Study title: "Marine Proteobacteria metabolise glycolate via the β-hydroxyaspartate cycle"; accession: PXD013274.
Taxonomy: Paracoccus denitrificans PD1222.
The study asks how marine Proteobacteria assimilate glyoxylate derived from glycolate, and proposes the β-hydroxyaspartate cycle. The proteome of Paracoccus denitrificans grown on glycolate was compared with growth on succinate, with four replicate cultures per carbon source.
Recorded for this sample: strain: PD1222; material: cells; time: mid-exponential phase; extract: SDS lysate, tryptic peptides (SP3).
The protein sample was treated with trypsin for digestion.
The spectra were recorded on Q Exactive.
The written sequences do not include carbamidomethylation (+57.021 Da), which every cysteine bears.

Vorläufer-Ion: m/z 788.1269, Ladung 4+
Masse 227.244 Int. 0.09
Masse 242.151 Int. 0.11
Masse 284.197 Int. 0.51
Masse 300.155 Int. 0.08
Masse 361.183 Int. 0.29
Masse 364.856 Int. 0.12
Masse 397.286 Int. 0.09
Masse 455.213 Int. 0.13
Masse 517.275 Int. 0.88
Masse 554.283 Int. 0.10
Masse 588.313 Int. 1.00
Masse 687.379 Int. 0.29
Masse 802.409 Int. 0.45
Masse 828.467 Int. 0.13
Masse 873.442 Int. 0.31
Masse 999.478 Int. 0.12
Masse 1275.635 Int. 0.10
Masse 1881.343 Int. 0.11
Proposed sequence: AVLLADMDSTMIQQECIDELADVAGVGER
Match confidence: high, 90%
Modifications: only the fixed ones
Calculated monoisotopic mass: 3148.4727 Da
Precursor error: +1.9 ppm
Share of listed intensity explained: 84%
Bond coverage: 8 of 28
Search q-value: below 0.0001
Protein: Phosphoserine phosphatase (Pden_0812, A1B080)
Position in protein: 77-105
Taxon: Paracoccus denitrificans
Precursor neutral mass: 3148.478 Da
Residues the ladder does not order: A1-L3, A5-L20, G25-V26, G27-R29
Marked peaks: 242.151 internal IQ, 284.197 b3+, 300.155 internal LAD, 361.183 y3+, 397.286 b4+, 517.275 y5+, 588.313 y6+, 687.379 y7+, 802.409 y8+, 873.442 y9+, 999.478 b10-H2O+